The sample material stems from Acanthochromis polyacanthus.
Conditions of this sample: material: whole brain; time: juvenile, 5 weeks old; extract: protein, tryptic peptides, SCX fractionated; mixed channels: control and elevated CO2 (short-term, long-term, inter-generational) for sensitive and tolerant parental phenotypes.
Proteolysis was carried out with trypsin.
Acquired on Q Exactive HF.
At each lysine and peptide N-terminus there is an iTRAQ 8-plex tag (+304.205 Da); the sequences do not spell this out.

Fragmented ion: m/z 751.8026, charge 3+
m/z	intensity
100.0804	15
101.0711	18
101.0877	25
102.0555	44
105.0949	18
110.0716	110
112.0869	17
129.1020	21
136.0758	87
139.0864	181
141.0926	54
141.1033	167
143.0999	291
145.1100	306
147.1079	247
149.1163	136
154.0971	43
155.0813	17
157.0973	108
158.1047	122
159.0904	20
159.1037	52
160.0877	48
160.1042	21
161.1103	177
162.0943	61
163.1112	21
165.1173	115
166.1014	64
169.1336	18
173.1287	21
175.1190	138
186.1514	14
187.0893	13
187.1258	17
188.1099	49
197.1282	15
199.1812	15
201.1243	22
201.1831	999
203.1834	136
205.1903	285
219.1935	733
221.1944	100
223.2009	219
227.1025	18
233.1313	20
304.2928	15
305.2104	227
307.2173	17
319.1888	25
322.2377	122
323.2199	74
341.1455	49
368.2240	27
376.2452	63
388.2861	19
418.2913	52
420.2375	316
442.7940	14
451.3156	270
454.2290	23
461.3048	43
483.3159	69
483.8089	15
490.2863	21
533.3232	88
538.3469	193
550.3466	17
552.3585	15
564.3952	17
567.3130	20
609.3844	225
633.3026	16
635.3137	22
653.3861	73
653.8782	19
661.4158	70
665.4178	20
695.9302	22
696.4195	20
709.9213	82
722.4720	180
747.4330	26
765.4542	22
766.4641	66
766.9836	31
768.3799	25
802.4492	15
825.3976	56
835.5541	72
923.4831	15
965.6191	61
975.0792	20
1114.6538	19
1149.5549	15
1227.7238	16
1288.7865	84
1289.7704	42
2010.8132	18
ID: DLKPENLLLASK [0.99]
Monoisotopic mass: 2252.3872 Da; Precursor error: -0.5 ppm; Intensity explained: 25%; Backbone bonds with an ion: 9 of 11; Neutral mass: 2252.386 Da; Stretches of unproven order: P4-N6
Marked peaks:
m/z 451.3156: y1
m/z 538.3469: y2
m/z 609.3844: y3
m/z 722.4720: y4
m/z 835.5541: y5
m/z 1288.7865: y9
m/z 420.2375: b1
m/z 533.3232: b2
m/z 965.6191: b3
m/z 483.3159: b3++
m/z 653.3861: b6++
m/z 709.9213: b7++
m/z 766.4641: b8++
m/z 341.1455: internal PEN
m/z 454.2290: internal PENL
m/z 567.3130: internal PENLL
m/z 102.0555: immonium E
m/z 305.2104: cleaved tag